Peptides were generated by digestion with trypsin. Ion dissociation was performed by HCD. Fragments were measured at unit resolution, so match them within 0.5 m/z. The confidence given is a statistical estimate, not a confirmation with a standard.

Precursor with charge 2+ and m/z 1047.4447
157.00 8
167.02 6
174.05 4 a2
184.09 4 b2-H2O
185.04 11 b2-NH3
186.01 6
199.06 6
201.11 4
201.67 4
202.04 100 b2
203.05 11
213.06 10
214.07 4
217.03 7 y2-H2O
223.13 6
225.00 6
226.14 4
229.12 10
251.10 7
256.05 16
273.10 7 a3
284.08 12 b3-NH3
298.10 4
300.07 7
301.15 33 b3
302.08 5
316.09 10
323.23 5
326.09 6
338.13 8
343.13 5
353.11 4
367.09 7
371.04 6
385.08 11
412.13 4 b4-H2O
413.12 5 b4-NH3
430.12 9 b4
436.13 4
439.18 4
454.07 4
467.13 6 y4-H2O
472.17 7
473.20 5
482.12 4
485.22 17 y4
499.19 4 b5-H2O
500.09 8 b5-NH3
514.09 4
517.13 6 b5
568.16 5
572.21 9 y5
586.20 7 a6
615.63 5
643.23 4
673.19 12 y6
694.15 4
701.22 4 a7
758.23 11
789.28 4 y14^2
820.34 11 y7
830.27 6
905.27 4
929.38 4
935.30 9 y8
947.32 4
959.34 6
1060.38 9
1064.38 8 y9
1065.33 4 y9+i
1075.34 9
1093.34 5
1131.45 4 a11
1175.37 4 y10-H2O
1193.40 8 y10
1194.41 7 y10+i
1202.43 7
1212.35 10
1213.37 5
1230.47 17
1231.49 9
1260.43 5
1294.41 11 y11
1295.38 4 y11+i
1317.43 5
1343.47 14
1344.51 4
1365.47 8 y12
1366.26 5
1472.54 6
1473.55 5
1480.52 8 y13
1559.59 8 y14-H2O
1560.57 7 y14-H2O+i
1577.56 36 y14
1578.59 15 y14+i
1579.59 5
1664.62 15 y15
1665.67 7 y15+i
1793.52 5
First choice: SNVESPDATEEDFTSHIES
Estimated probability: 99%
Formula: C86H128N22O39
Matched intensity: 54%
Neutral mass: 2092.875 Da
Specificity: one end was not made by the enzyme